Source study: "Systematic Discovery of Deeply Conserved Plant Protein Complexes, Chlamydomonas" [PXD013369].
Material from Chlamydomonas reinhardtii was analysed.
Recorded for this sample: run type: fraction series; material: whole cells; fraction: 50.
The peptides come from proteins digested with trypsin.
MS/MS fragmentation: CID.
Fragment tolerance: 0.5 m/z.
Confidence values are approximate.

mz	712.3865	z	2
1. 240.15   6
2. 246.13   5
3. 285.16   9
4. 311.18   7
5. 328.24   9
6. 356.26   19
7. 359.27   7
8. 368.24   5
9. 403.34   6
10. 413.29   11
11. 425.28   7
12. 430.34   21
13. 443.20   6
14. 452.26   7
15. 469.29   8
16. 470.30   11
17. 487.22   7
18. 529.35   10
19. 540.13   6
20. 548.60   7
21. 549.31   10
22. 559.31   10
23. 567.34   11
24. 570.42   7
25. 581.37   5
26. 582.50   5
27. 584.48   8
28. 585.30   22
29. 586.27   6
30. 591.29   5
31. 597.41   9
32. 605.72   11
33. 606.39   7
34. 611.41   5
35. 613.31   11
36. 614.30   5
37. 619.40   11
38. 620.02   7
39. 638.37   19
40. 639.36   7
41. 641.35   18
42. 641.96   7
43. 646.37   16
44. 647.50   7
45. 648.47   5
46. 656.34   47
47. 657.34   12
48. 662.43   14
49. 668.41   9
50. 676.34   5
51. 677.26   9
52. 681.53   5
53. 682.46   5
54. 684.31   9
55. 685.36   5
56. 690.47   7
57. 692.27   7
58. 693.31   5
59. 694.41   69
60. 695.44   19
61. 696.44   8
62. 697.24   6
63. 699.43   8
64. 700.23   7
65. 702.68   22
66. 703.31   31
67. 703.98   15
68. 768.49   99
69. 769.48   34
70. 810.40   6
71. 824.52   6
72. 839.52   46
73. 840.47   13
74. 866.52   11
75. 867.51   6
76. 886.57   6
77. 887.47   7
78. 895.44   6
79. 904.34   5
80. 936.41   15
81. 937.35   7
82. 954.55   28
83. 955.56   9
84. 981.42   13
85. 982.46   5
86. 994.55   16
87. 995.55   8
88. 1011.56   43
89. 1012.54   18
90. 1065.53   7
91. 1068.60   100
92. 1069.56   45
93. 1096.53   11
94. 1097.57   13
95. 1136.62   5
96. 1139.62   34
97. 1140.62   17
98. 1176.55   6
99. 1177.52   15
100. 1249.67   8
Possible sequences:
1. AAAAAGGDAPAAVAALR - 0.99
Molecular formula: C60H102N20O20 | Calculated monoisotopic mass: 1422.7579 Da | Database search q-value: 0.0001 | Taxon: Chlamydomonas reinhardtii | Precursor neutral mass: 1422.758 Da | Residues the ladder does not order: P10-A11
Ions assigned: 359.27 y3; 430.34 y4; 529.35 y5; 768.49 y8; 839.52 y9; 954.55 y10; 1011.56 y11; 1068.60 y12; 1139.62 y13; 570.42 y13²⁺; 641.35 y15²⁺; 285.16 b4; 356.26 b5; 470.30 b7; 585.30 b8; 656.34 b9; 824.52 b11; 895.44 b12; 994.55 b13; 1065.53 b14; 1136.62 b15; 1249.67 b16; 452.26 b7-H2O; 567.34 b8-H2O; 638.37 b9-H2O; 328.24 a5; 413.29 b6 or y4-NH3; 703.31 parent-H2O²⁺; 586.27 b8+i; 639.36 b9-H2O+i; 657.34 b9+i; 769.48 y8+i; 840.47 y9+i; 955.56 y10+i; 995.55 b13+i; 1012.54 y11+i; 1069.56 y12+i; 1140.62 y13+i